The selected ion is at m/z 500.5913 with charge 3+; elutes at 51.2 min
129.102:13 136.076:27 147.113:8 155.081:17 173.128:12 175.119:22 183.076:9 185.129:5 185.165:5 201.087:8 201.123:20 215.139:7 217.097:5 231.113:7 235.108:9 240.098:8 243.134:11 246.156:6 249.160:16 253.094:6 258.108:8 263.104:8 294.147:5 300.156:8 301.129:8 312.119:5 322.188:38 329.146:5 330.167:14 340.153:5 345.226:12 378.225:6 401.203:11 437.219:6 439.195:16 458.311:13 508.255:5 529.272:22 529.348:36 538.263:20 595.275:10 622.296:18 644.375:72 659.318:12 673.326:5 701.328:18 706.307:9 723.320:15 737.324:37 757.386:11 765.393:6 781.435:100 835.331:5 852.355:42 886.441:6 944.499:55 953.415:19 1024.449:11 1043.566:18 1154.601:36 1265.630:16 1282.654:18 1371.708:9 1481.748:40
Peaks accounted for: imm. Y = 136.076, y1 = 175.119, b2-NH3 = 183.076, AL internal = 185.129, AE internal = 201.087, EQ-H2O internal = 240.098, y2 = 246.156, HD internal = 253.094, EQ internal = 258.108, DAL internal = 300.156, YH internal = 301.129, b3-NH3 = 312.119, b3 = 329.146, y3 = 345.226, HDAL internal = 437.219, b4-H2O = 439.195, y4 = 458.311, y5 = 529.348, b5-H2O = 538.263, y6 = 644.375, b6-H2O = 701.328, y7 = 781.435, y8 = 944.499, b8-H2O = 953.415, b9-H2O = 1024.449, y9 = 1043.566, y10-NH3 = 1154.601, y11-H2O = 1282.654, y12 = 1371.708
Rank 1: QAEQVYHDALVAR [0.99]
Modifications: none; Molecular formula: C65H102N20O21; Theoretical neutral mass: 1498.7528 Da; Error: -0.5 ppm; Share of listed intensity explained: 55%; Backbone bonds with an ion: 11 of 12; Protein: RIB43A-like with coiled-coils protein 2 (g.22082, A0A1B6EV17); Residues: 177-189; Order not fixed by the main ion series: A2-E3

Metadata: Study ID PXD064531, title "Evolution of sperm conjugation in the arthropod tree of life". Sample conditions: organism: Cuerna striata; material: spermatostyles (pooled from several males); extract: SDS-PAGE gel slice, in-gel tryptic digest; fraction: gel slice 2. Digestion protease: trypsin. The experiment used Orbitrap Fusion Lumos as its mass spectrometer.